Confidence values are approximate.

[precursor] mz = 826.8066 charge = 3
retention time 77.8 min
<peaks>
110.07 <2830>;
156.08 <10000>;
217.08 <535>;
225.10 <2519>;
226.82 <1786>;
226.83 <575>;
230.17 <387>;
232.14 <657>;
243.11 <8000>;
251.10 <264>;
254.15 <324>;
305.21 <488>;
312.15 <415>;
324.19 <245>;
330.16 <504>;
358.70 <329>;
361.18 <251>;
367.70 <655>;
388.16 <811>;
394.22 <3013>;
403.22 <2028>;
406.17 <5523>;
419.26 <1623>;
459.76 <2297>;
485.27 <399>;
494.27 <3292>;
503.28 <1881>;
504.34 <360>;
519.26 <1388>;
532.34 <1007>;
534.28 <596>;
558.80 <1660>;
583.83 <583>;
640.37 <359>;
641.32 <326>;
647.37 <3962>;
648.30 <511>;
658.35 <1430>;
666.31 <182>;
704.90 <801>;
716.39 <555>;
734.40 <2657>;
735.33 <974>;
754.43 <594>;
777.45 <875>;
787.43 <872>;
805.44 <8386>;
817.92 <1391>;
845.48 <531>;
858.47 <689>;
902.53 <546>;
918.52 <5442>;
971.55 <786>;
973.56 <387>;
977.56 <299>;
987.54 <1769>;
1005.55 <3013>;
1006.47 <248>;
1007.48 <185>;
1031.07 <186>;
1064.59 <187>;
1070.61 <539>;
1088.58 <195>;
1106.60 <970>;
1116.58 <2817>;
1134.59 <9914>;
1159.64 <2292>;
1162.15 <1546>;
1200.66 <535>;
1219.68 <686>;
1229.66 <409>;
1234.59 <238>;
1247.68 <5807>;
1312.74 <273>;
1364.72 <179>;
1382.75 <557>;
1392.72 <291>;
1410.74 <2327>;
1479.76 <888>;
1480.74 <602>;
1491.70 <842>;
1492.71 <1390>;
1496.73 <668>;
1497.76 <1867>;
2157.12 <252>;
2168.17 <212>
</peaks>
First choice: [TMTpro]-NDAEK[TMTpro]IEVLSIPSIEGR - 0.90
Elemental formula: C96[13C]14H186N24[15N]4O35; Calculated mass: 2477.3986 Da; Matched intensity: 8%; Bond coverage: 10 of 16; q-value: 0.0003; Source protein: Lipoprotein (Bd0803, Q6MPP5); Organism: Bdellovibrio bacteriovorus; Observed mass: 2477.398 Da
Peak identities:
  232.14 y2
  361.18 y3
  658.35 y6
  858.47 y8
  971.55 y9
  1070.61 y10
  1312.74 y12
  419.26 b1
  534.28 b2
  583.83 b5++
  640.37 b6++
  704.90 b7++
  754.43 b8++
  641.32 y6-NH3
  845.48 b10-H2O++
  305.21 intact tag
Probably mixed in: [TMTpro]-NLDSALSEIYSH (2+, m/z 826.93): y1 156.08, y2 243.11, y3 406.17, y4 519.26, b2 532.34, b3 647.37, y5 648.30, b4 734.40, y6 735.33, b5 805.44, b6 918.52, b7 1005.55, b8 1134.59, y11 1234.59, b9 1247.68, b10 1410.74, b11 1497.76

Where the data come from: The sample under study is from Bdellovibrio bacteriovorus HD100. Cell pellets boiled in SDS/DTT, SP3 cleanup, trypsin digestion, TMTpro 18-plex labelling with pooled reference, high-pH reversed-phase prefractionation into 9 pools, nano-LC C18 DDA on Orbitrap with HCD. Proteins were proteolysed with trypsin. Run on Orbitrap Fusion Lumos.